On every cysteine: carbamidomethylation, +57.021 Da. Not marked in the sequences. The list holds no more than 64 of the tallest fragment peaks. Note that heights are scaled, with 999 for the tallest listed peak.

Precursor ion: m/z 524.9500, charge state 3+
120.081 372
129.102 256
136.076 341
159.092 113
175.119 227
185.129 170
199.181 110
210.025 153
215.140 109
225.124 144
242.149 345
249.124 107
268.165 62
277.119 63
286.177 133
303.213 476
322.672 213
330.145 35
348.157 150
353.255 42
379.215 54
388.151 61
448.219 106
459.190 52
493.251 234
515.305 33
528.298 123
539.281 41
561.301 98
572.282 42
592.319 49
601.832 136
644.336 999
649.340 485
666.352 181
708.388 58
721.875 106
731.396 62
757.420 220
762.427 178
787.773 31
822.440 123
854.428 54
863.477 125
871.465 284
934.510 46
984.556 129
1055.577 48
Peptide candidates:
- LQEFALNLPEDKR, 99%
PTMs: none
Theoretical neutral mass: 1571.8308 Da
Error: -1.6 ppm
Measured neutral mass: 1571.828 Da
Stretches of unproven order: L1-Q2, P9-D11
Labelled peaks:
ion	m/z
y5	644.336
y2	303.213
imm F	120.081
b2	242.149
y7	871.465
y1	175.119
y6	757.420
y5^2+	322.672
y11^2+	666.352
int EFA	348.157
b2-17	225.124
y10^2+	601.832
y8	984.556
y9^2+	528.298
int EF-28	249.124
y12-17^2+	721.875
int EF	277.119
y7-17	854.428
y6^2+	379.215
y9	1055.577
int EFA-18	330.145
Probable second peptide in the scan: LATLGVGGFGR (2+, m/z 524.30): b2 185.129, b3 286.177, y5 493.251, y6 592.319, y7 649.340, y8 762.427, y9 863.477, y10 934.510

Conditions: Material from Caenorhabditis elegans was analysed. Protease for the digest: trypsin. MS instrument: Q Exactive.